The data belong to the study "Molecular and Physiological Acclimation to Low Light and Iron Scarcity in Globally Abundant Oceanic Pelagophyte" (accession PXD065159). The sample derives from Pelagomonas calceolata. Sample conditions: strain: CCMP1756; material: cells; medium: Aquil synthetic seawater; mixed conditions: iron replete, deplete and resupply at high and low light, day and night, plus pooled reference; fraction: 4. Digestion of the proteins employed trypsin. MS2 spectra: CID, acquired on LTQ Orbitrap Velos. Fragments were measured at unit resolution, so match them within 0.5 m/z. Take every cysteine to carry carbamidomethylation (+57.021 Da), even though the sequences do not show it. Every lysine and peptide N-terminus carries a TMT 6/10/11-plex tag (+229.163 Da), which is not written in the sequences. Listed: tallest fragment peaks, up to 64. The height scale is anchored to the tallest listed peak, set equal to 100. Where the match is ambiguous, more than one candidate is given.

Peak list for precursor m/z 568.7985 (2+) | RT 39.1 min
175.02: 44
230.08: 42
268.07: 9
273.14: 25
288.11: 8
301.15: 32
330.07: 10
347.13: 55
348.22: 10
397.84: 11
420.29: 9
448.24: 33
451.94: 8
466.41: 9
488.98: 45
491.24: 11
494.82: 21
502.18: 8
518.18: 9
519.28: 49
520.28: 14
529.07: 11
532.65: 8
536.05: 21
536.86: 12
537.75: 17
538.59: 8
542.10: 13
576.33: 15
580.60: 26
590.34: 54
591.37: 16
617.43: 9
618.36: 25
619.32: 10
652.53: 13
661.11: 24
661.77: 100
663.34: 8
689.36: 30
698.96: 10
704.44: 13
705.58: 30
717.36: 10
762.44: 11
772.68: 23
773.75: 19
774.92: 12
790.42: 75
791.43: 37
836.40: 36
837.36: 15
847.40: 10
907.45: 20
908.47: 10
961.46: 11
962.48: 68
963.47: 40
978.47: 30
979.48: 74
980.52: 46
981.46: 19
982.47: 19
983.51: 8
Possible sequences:
1. AFAAAEGDR	very high
Modifications: only the fixed ones | Calculated mass: 1135.5825 Da | Precursor mass error: -0.0 ppm | Cleavages seen: 7 of 8 | Protein match: OmpA-like domain-containing protein (PECAL_1P18280, A0A8J2SBL1) | Residues: 301-309 | Taxon: Pelagomonas calceolata | Observed mass: 1135.582 Da | Stretches of unproven order: A5-E6
Fragment matches: y1 175.02; y2-NH3 or a1 273.14; b1 301.15; y3 347.13; a2 420.29; b2 448.24; a3 491.24; b3 519.28; b3 M+1 520.28; b4 590.34; b4 M+1 591.37; y6 618.36; y6 M+1 619.32; y7 689.36; a6 762.44; b6 790.42; b6 M+1 791.43; y8 836.40; y8 M+1 837.36; b7 847.40; b8 962.48; b8 M+1 963.47